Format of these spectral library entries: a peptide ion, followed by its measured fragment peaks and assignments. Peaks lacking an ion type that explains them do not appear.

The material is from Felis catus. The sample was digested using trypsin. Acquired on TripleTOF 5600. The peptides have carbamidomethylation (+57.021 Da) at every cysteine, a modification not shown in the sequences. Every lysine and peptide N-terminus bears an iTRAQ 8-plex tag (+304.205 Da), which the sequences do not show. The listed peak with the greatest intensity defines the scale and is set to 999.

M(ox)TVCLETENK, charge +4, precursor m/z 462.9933
812.406; 384 = b4 / 652.368; 307 = b3 / 634.357; 272 = b3-H2O / 565.364; 713 = y2 /
553.303; 999 = b2 / 548.341; 328 = y2-NH3 / 452.248; 845 = b1 / 451.314; 768 = y1
Confidence in the match: secure

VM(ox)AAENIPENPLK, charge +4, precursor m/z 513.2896
1049.543; 148 = b7 / 1025.572; 142 = precursor(2+) / 985.559; 71 = b7-CH4SO / 936.485; 305 = b6 /
872.481; 174 = b6-CH4SO / 822.437; 168 = b5 / 693.399; 187 = b4 / 661.455; 376 = y3 /
622.346; 221 = b3 / 594.359; 92 = a3 / 564.407; 181 = y2 / 551.316; 298 = b2 /
451.316; 987 = y1 / 404.276; 999 = b1 / 388.250; 64 = y4(2+) / 386.168; 60 = int AAEN /
376.282; 71 = a1 / 305.212; 337 = whole tag
Confidence in the match: secure